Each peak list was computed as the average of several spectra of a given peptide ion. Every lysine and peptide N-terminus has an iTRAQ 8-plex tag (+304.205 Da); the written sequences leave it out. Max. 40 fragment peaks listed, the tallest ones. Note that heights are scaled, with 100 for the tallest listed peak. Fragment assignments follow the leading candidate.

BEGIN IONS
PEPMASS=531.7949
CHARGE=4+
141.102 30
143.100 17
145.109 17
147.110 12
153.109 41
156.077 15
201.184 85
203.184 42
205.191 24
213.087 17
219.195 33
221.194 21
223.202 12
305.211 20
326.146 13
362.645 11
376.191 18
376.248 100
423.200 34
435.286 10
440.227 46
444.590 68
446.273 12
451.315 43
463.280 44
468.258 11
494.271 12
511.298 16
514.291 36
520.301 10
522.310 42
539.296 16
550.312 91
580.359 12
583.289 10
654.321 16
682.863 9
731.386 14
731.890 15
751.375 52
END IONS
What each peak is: 451.32 (y1 +K), 580.36 (y2 +E), 682.86 (y9^2), 731.39 (y10^2 +P), 376.25 (b1 +A), 463.28 (b2 +S), 550.31 (b3 +S), 435.29 (a2), 522.31 (a3), 440.23 (int. PADR), 468.26 (int. DRVP), 539.30 (int. PADRV), 305.21 (intact tag), 731.89 (y10^2 M+1)
Ranked matches:
- ASSIPADRVPDMEK (prob. 0.99)
Monoisotopic mass: 2123.1506 Da; Intensity explained: 41%; Bond coverage: 7 of 13; Source protein: Cytochrome b6-f complex iron-sulfur subunit, chloroplastic (petC, Q9ZR03)

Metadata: The sample was prepared from Arabidopsis thaliana. The fragmentation method was HCD.